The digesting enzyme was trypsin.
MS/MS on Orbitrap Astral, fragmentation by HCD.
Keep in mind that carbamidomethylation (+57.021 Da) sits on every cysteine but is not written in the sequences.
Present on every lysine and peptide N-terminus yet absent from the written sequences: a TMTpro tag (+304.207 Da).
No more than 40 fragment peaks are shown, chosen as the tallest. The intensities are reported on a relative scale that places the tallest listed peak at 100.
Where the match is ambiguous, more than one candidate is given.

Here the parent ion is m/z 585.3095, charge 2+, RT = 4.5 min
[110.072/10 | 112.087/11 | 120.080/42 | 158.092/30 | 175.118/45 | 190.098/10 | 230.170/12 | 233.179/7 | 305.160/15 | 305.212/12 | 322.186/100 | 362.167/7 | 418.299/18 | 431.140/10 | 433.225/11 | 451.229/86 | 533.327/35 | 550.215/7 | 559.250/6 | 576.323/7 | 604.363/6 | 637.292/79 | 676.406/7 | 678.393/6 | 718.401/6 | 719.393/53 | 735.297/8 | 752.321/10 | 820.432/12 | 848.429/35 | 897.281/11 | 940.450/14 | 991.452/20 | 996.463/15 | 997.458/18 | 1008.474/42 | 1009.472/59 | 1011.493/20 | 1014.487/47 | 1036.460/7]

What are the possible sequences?
LDADEFR - 99%

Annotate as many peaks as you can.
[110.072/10 none | 112.087/11 R-NH3 immonium | 120.080/42 F immonium | 158.092/30 y1-NH3 | 175.118/45 y1 | 190.098/10 none | 230.170/12 none | 233.179/7 none | 305.160/15 y2-NH3 | 305.212/12 tag ion | 322.186/100 y2 | 362.167/7 none | 418.299/18 b1 | 431.140/10 int(DADE) | 433.225/11 y3-H2O | 451.229/86 y3 | 533.327/35 b2 | 550.215/7 none | 559.250/6 none | 576.323/7 none | 604.363/6 b3 | 637.292/79 y5 | 676.406/7 none | 678.393/6 none | 718.401/6 none | 719.393/53 b4 | 735.297/8 y6-NH3 | 752.321/10 y6 | 820.432/12 a5 | 848.429/35 b5 | 897.281/11 none | 940.450/14 none | 991.452/20 none | 996.463/15 none | 997.458/18 none | 1008.474/42 none | 1009.472/59 none | 1011.493/20 none | 1014.487/47 none | 1036.460/7 none]